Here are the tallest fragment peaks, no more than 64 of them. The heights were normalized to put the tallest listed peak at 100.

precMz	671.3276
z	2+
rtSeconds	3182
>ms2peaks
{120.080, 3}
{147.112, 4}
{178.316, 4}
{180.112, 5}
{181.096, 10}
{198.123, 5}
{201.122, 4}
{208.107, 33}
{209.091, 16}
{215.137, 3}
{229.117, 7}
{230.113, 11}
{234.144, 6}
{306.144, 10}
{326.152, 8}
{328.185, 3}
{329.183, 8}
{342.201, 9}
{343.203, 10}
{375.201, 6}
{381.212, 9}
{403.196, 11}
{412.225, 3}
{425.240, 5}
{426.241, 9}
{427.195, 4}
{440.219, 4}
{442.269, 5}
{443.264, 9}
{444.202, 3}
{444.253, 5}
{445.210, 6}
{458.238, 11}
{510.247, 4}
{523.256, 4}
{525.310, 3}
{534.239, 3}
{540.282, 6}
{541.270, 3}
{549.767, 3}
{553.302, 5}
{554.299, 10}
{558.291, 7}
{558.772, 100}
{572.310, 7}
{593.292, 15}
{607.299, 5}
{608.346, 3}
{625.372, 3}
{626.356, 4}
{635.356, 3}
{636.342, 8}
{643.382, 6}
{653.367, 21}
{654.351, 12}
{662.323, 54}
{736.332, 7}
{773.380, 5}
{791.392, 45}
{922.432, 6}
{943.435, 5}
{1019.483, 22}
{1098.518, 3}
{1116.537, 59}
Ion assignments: 558.77 [y10++], 1116.54 [y10+], 662.32 [parent-H2O++], 791.39 [y7+], 208.11 [b2-H2O+], 1019.48 [y9+], 209.09 [b2-NH3+], 593.29 [y5+], 403.20 [b4-NH3+], 306.14 [b3-NH3+], 381.21 [y3+], 326.15 [int PPM], 234.14 [y2+], 922.43 [y8+], 943.44 [b9-H2O+], 773.38 [y7-H2O+], 607.30 [y11++], 198.12 [a2+], 147.11 [y1+], 510.25 [y9++], 534.24 [b5-NH3+], 549.77 [y10-H2O++], 120.08 [Imm-F], 1098.52 [y10-H2O+]
Candidate: QPPPMPTPDFSK
Match confidence: 0.99
Alternative assignments: -
Molecular formula: C61H92N14O18S
Calculated mass: 1340.6435 Da
Explained intensity: 63%
Cleavages seen: 9 of 11
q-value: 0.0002
Neutral mass: 1340.641 Da

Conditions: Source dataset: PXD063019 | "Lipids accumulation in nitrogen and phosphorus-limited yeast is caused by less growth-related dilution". The study's record names Yarrowia lipolytica and Rhodotorula toruloides. Experimental condition: strain: IFO0880; material: cells; method: label-free data-dependent acquisition, Orbitrap Fusion Lumos. Proteolysis was carried out with trypsin. Frag. method: HCD.